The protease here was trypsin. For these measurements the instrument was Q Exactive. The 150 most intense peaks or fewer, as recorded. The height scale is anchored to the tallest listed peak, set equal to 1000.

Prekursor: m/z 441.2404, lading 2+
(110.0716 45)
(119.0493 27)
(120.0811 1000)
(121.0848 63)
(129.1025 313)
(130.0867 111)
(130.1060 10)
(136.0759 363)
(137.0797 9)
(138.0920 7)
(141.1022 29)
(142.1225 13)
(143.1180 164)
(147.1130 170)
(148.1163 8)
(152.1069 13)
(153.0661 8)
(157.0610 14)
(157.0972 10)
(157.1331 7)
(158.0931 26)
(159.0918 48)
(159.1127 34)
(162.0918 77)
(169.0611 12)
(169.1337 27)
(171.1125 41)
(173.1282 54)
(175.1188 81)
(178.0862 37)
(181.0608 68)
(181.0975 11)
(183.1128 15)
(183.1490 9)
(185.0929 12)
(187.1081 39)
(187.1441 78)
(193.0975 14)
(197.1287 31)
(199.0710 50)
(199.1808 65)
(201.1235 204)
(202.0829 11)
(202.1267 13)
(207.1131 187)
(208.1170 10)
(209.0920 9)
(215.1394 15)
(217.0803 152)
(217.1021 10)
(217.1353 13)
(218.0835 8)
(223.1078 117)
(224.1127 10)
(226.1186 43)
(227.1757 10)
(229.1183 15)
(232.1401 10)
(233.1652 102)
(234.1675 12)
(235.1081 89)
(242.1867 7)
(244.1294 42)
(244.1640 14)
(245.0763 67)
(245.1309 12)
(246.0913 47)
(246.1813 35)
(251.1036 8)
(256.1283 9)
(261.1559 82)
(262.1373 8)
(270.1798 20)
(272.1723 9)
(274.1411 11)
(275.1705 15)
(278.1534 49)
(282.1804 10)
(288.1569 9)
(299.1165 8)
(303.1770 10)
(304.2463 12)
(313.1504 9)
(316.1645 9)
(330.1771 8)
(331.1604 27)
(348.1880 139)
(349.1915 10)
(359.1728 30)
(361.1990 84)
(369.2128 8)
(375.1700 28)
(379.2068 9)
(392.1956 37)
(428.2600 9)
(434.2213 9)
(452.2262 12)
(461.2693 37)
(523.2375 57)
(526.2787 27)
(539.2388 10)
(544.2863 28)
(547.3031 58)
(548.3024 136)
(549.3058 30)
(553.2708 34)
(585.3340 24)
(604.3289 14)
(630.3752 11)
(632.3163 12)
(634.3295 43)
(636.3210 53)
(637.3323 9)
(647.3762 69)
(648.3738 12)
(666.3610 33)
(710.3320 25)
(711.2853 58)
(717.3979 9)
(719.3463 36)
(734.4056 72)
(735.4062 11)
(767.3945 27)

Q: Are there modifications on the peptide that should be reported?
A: Modifications to report: none.

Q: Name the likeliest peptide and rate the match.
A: FSVSISNK
Confidence in the match: almost certain, 99%

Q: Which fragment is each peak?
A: 147.1130 -> y1 +K | 261.1559 -> y2 +N | 348.1880 -> y3 +S | 461.2693 -> y4 +I | 548.3024 -> y5 +S | 647.3762 -> y6 +V | 734.4056 -> y7 +S | 235.1081 -> b2 +FS | 129.1025 -> y1-H2O | 130.0867 -> y1-NH3 | 244.1294 -> y2-NH3 | 330.1771 -> y3-H2O | 331.1604 -> y3-NH3 | 316.1645 -> b3-H2O | 207.1131 -> a2 | 256.1283 -> internal SVS-H2O | 274.1411 -> internal SVS | 288.1569 -> internal SIS | 120.0811 -> imm. F | 121.0848 -> imm. F isotope | 130.1060 -> y1-H2O isotope | 148.1163 -> y1 isotope | 208.1170 -> a2 isotope | 245.1309 -> y2-NH3 isotope | 349.1915 -> y3 isotope | 549.3058 -> y5 isotope | 648.3738 -> y6 isotope | 735.4062 -> y7 isotope

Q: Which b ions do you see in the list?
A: b2.

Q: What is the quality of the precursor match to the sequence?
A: Using the theoretical m/z of 441.2400, one obtains an error of +0.9 ppm.

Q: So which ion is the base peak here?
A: The peak at m/z 120.0811 is imm. F: the immonium ion of phenylalanine.